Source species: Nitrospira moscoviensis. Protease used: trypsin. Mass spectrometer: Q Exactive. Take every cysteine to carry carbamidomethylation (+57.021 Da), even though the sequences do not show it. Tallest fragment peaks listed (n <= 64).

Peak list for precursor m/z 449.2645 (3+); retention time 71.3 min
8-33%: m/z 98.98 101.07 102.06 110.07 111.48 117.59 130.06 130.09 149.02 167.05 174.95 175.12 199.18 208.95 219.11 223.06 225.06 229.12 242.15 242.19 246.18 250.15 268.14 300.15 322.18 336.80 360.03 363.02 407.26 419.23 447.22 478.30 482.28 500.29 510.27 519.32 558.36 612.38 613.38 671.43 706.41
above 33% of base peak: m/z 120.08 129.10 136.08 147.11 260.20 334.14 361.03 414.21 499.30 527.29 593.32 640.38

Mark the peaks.
120.08 = F immonium, 527.29 = b4, 414.21 = b3, 129.10 = y1-H2O, 499.30 = a4, 334.14 = int DAF, 640.38 = b5, 593.32 = y5, 147.11 = y1, 260.20 = y2, 300.15 = int LDA, 612.38 = a5, 706.41 = y6, 478.30 = y4, 130.09 = y1-NH3, 101.07 = a1, 219.11 = int AF, 229.12 = int LD, 407.26 = y3, 102.06 = E immonium, 447.22 = int LDAF, 510.27 = b4-NH3, 268.14 = b2-NH3, 242.19 = y2-H2O

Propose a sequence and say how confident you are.
QRELILDAFLK (prob. 99%)